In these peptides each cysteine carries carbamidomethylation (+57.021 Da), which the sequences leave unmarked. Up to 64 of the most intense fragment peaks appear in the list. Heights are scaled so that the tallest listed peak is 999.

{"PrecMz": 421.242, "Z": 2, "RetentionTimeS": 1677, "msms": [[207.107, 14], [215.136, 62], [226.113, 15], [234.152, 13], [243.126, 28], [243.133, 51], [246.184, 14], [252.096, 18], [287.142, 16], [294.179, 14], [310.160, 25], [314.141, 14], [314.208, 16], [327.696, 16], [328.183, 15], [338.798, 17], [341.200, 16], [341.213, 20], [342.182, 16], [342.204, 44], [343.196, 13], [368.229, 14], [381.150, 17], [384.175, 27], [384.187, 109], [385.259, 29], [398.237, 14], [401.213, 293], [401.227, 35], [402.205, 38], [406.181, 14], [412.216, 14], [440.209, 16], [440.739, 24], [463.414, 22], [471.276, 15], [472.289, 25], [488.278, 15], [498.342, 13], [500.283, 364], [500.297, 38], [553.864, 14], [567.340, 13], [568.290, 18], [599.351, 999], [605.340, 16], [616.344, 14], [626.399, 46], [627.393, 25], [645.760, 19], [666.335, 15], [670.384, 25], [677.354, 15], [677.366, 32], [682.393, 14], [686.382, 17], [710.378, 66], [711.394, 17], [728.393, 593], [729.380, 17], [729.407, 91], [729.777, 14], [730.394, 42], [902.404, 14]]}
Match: LEVVPER
How sure: near certain
Elemental formula: C37H64N10O12
Calculated mass: 840.4705 Da
Intensity explained: 70%
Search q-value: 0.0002
Taxon: Candidatus Lokiarchaeum
Neutral mass: 840.469 Da
Residues the ladder does not order: P5-R7
Ions assigned:
  215.136 a2
  243.133 b2
  314.208 a3
  342.204 b3
  384.187 y3-NH3
  401.213 y3
  500.283 y4
  599.351 y5
  710.378 y6-H2O
  728.393 y6

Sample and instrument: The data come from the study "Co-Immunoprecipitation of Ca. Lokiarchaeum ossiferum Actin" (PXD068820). Biological source: Candidatus Lokiarchaeum ossiferum. Sample conditions: material: formaldehyde-crosslinked cell lysate; treatment: anti-Lokiactin antibody pull-down; extract: immunoprecipitation, on-bead digest. Peptides were generated by digestion with trypsin. The instrument was timsTOF HT.